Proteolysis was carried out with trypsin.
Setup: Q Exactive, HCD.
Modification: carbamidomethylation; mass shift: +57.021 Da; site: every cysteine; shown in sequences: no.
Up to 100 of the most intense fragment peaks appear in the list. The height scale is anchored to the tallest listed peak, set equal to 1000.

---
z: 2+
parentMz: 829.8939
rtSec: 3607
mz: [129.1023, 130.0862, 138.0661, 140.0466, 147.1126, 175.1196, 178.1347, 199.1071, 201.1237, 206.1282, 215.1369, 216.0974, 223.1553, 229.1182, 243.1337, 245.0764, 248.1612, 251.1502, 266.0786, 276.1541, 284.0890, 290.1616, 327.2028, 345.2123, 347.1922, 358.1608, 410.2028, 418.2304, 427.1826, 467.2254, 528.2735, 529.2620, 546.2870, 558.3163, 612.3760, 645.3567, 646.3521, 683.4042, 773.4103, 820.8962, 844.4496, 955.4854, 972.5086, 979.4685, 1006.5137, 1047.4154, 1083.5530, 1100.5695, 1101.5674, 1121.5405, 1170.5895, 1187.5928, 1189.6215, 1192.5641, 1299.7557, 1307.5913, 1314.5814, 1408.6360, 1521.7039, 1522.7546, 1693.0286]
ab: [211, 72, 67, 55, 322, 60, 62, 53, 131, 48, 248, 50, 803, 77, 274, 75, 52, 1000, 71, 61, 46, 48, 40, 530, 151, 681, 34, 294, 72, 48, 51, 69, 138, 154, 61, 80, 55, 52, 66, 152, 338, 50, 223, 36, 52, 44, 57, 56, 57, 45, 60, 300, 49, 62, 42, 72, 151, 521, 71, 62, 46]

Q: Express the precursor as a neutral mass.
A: The m/z less the proton mass (1.00728), all multiplied by 2, is 1657.773 Da.

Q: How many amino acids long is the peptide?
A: Length: 15 residues.

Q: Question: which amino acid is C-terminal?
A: Lysine, symbol K.

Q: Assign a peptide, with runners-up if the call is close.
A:
1. HLTDADYCAGPLPTK - firm

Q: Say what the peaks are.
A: 129.1023 y1-H2O, 130.0862 y1-NH3, 147.1126 y1, 199.1071 internal PT, 215.1369 internal LT, 223.1553 a2, 248.1612 y2, 251.1502 b2, 327.2028 y3-H2O, 345.2123 y3, 467.2254 b4, 612.3760 y6, 683.4042 y7, 820.8962 precursor-H2O++, 1006.5137 y9, 1047.4154 b9, 1121.5405 y10, 1192.5641 y11, 1307.5913 y12, 1314.5814 b12, 1408.6360 y13, 1521.7039 y14